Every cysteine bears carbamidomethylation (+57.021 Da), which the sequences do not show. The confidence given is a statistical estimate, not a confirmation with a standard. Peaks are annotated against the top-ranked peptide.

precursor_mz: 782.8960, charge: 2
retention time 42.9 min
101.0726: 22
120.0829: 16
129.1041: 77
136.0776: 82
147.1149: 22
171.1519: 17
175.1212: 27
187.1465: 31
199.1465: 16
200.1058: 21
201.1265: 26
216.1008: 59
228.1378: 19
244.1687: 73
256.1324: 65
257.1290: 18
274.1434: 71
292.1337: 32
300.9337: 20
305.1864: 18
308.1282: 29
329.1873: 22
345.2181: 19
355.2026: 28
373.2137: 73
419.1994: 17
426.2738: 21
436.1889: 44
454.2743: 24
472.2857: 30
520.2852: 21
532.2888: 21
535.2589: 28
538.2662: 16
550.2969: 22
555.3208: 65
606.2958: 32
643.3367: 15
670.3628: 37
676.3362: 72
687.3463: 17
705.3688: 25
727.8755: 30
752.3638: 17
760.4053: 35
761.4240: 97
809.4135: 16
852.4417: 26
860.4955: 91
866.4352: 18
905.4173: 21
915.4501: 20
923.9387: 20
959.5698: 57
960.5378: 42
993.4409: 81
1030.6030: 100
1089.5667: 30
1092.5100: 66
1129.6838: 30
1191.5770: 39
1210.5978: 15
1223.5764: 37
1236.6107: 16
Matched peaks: 175.1212 y1 +R; 760.4053 y6; 1089.5667 y9 +ESI; 1236.6107 y10 +M[Oxidation]; 216.1008 b2 +SQ; 329.1873 b3 +L; 101.0726 imm(Q)
Peptide: SQLM[Oxidation]ESITNEQLR
Posterior probability: 90%
Modified residues: oxidation on M4
Formula: C63H109N19O25S
Precursor error: +13.5 ppm
Explained intensity: 9%
Bonds covered: 5 of 12
Measured neutral mass: 1563.777 Da
Order taken from the database: S1-Q2, E5-I7, T8-L12
Probable second peptide in the scan: SGYQVAVVGATGAVGTK (2+, m/z 782.93): 147.1149 y1; 305.1864 y3; 308.1282 b3; 436.1889 b4; 535.2589 b5; 606.2958 b6; 705.3688 b7; 761.4240 y9; 860.4955 y10; 959.5698 y11; 1030.6030 y12

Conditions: The sample: material: bacterial cells; medium: meat simulation medium; time: exponential growth phase. Protease for the digest: trypsin. Peptides were fragmented with HCD and the spectra were recorded on Q Exactive HF-X.